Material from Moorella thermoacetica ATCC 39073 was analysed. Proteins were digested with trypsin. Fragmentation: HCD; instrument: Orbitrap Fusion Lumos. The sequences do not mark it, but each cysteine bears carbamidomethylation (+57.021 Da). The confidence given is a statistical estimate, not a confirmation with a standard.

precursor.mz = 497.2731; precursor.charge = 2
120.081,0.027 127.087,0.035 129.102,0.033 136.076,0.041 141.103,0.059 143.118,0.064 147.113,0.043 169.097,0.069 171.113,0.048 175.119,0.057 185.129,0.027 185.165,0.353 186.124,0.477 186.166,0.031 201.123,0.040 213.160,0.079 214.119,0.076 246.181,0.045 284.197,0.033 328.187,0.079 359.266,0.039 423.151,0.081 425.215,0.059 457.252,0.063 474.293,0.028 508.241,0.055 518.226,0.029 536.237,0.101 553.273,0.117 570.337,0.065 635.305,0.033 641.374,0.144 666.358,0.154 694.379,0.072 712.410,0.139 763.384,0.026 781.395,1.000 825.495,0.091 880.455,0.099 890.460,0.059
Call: LVDIQYSR - confident, 99%
Modified residues: none
Formula: C44H72N12O14
Theoretical neutral mass: 992.5291 Da
Explained intensity: 26%
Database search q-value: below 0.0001
Measured neutral mass: 992.532 Da
Residues the ladder does not order: Y6-S7
Peak annotations: 136.076 Imm-Y, 175.119 y_1, 185.165 a_2, 186.166 a_2 13C, 213.160 b_2, 328.187 b_3, 425.215 y_3, 553.273 y_4, 666.358 y_5, 880.455 y_7